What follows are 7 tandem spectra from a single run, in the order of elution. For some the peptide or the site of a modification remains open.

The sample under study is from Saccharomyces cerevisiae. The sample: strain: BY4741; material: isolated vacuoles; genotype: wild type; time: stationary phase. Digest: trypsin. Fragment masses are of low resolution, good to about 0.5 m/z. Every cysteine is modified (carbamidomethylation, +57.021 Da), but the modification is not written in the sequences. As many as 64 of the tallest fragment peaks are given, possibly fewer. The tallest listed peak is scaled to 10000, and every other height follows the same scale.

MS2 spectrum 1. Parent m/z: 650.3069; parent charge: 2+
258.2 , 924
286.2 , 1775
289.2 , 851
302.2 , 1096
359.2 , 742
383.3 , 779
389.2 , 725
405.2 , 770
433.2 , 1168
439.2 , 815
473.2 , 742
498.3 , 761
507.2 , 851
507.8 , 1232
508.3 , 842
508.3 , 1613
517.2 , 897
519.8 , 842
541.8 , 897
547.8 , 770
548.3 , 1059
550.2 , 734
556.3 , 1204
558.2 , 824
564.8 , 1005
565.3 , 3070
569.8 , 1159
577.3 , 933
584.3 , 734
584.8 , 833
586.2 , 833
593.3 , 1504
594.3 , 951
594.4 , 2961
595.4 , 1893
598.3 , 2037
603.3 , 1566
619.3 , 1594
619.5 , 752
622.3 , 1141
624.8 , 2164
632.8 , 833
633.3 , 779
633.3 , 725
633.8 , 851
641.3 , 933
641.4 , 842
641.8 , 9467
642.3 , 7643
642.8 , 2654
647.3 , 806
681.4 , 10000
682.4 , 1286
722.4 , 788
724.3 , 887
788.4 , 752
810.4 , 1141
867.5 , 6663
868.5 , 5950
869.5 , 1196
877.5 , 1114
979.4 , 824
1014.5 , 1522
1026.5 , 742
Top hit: NGNFGESPNHVK (confidence 99%)
Monoisotopic mass: 1298.6004 Da; Explained intensity: 36%; Order taken from the database: P8-N9, H10-K12
Ion assignments:
258.2	a3
286.2	b3
383.3	y3
405.2	a4
433.2	b4
473.2	b5-NH3
507.8	y9^2
564.8	y10^2
577.3	y5-NH3 or b11^2
584.3	y11-H2O^2
593.3	y11^2
594.4	y5
619.3	b6
641.3	precursor-H2O^2
681.4	y6
682.4	y6 isotope
810.4	y7
867.5	y8
1014.5	y9
1026.5	a10

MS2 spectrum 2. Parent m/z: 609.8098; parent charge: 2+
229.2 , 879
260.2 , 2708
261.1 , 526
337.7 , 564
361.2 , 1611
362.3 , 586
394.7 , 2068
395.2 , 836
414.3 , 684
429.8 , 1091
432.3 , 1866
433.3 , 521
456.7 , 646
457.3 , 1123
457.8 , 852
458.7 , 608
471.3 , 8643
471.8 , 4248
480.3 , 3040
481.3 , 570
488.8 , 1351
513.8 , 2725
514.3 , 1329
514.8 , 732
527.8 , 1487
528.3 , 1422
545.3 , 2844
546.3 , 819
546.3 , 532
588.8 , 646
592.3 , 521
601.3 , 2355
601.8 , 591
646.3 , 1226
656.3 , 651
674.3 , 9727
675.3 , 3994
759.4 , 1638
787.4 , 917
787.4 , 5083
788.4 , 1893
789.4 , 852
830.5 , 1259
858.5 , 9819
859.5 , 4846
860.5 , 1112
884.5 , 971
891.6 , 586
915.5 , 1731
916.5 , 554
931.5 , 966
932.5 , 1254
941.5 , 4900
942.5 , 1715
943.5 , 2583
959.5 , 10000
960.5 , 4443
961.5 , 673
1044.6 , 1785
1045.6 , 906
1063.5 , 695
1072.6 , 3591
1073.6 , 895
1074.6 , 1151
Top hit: RLCDEIATIQ (confidence 99%)
Monoisotopic mass: 1217.6074 Da; Explained intensity: 59%; Order taken from the database: R1-C3, D4-E5
Ion assignments:
260.2	y2
337.7	b5^2
361.2	y3
414.3	y4-H2O
429.8	b7^2
432.3	y4
433.3	y4 isotope
480.3	b8^2
528.3	b4-NH3 or y5-NH3
545.3	b4 or y5
646.3	a5
674.3	y6 or b5
759.4	a6
787.4	b6
788.4	b6 isotope
789.4	y7
830.5	a7
858.5	b7
859.5	b7 isotope
931.5	a8 or y8-H2O
941.5	b8-H2O
959.5	b8
960.5	b8 isotope
1044.6	a9 or y9-H2O
1072.6	b9
1073.6	b9 isotope

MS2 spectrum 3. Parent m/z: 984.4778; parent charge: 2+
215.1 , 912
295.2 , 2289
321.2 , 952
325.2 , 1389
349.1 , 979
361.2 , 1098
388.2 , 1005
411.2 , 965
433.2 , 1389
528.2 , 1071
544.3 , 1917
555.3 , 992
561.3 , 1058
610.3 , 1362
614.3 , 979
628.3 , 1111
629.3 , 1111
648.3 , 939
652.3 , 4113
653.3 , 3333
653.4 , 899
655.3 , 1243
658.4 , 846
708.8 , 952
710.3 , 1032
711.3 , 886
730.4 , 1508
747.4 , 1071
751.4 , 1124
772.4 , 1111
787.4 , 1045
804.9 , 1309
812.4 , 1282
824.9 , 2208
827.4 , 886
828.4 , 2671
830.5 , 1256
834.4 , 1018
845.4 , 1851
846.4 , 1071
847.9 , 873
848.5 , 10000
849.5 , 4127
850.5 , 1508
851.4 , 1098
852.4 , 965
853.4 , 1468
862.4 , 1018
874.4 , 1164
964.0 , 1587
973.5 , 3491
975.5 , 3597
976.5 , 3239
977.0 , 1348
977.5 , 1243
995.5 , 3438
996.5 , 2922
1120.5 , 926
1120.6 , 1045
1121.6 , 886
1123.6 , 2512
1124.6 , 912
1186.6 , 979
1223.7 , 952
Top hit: VSDNQTTVQFPVYQGER (confidence 90%)
Monoisotopic mass: 1966.9385 Da; Explained intensity: 46%; Order taken from the database: V1-Q5, T6-V8, Y13-Q14, G15-R17
Ion assignments:
361.2	y3
388.2	a4
544.3	b5
628.3	b6-NH3
652.3	y5
751.4	y6
827.4	b8-H2O
828.4	b8-NH3
830.5	y7-H2O
845.4	b8
846.4	b8 isotope
848.5	y7
849.5	y7 isotope
973.5	b9
975.5	precursor-H2O^2
995.5	y8
1120.6	b10
1121.6	b10 isotope
1123.6	y9
1124.6	y9 isotope

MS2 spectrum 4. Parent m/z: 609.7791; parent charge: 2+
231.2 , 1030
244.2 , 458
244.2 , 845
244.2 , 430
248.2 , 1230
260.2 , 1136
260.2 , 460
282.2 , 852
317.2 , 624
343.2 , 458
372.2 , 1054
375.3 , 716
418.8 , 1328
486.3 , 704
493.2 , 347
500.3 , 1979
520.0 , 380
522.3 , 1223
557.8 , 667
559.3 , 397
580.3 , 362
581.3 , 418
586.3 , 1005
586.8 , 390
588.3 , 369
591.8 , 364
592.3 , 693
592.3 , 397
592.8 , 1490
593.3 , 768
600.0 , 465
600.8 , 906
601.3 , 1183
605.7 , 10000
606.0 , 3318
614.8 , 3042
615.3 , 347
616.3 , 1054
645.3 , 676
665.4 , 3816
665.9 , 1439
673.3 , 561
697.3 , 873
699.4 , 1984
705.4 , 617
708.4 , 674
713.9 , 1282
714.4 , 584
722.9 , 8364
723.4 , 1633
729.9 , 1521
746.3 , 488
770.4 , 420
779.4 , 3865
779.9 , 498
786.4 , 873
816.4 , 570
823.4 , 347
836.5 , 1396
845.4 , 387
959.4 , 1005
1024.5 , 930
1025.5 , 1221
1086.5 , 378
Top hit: GHSNDWFDLK (confidence 90%)
Monoisotopic mass: 1217.5465 Da; Explained intensity: 13%; Order taken from the database: L9-K10
Ion assignments:
260.2	y2
282.2	b3
375.3	y3
493.2	b5-H2O
522.3	y4
581.3	y9^2
600.8	precursor-H2O^2
697.3	b6
708.4	y5
816.4	a7
823.4	y6
959.4	b8
1024.5	y8

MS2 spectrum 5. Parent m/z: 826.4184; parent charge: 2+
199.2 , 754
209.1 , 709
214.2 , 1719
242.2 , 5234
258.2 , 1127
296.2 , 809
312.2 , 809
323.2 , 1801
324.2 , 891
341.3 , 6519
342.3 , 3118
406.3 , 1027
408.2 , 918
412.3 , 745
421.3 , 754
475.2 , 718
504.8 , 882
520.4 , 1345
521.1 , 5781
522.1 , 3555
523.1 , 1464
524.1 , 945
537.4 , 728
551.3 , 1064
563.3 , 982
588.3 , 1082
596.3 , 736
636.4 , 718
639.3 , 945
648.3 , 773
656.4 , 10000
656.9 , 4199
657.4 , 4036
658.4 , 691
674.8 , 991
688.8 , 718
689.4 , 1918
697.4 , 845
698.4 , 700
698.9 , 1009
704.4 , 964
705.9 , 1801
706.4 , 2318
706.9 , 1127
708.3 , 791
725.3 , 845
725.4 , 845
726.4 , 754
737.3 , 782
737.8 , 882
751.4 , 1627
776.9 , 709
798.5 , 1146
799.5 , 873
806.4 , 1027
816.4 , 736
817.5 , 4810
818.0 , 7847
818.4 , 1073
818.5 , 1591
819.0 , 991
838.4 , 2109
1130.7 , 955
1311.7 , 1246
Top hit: QIVPVNYIYENGDK (confidence 60%)
Ion assignments:
214.2	a2
242.2	b2
323.2	b3-H2O
341.3	b3
421.3	b4-NH3
520.4	b5-NH3
537.4	b5
656.4	y11^2
705.9	y12^2
708.3	y6-NH3
725.3	y6
817.5	precursor-H2O^2
838.4	y7
1311.7	y11

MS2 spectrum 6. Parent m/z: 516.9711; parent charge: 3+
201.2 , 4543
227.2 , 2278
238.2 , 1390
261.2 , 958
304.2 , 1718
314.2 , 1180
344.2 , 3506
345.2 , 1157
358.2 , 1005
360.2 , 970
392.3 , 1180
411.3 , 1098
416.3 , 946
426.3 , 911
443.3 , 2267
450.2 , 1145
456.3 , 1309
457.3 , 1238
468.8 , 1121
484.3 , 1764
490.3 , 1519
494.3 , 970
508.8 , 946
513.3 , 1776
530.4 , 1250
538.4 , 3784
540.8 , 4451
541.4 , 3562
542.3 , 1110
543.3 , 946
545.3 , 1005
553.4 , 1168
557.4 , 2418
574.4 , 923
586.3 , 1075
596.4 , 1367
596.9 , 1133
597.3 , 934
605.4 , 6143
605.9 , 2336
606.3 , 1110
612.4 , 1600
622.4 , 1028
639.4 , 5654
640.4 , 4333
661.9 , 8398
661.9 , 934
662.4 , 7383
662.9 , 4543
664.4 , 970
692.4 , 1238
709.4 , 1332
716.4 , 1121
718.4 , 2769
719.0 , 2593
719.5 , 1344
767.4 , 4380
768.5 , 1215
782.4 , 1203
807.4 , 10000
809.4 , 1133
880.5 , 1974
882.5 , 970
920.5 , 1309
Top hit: ILIETVIKPSAEVH (confidence 99%)
Monoisotopic mass: 1547.8923 Da; Explained intensity: 29%; Order taken from the database: P9-H14
Ion assignments:
227.2	b2
490.3	y9^2
540.8	y10^2
605.4	y11^2
639.4	y6
661.9	y12^2
718.4	y13^2
767.4	y7
768.5	y7 isotope
782.4	b7
880.5	y8

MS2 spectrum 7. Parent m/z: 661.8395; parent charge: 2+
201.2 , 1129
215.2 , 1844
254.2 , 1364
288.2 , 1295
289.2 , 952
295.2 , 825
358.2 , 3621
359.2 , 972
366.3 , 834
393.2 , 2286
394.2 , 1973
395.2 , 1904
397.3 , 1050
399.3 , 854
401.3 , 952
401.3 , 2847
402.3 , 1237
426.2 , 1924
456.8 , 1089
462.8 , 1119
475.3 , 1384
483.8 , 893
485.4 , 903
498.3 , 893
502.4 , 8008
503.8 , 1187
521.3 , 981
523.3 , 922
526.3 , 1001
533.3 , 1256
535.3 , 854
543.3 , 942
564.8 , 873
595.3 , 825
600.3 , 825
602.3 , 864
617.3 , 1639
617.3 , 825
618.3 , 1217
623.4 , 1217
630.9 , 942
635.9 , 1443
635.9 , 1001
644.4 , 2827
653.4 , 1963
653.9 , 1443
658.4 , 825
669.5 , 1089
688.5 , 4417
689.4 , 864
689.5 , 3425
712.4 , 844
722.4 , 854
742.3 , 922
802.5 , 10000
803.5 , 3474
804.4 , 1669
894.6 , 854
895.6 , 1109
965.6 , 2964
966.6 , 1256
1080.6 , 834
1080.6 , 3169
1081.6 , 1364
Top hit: ELDYNWTLLR (confidence 99%)
Monoisotopic mass: 1321.6667 Da; Explained intensity: 46%; Order taken from the database: E1-L2, L9-R10
Ion assignments:
215.2	a2
288.2	y2
358.2	b3
359.2	b3 isotope
401.3	y3
485.4	y4-NH3
502.4	y4
521.3	b4
617.3	b5-H2O
688.5	y5
689.4	y5 isotope
802.5	y6
803.5	y6 isotope
965.6	y7
966.6	y7 isotope
1080.6	y8
1081.6	y8 isotope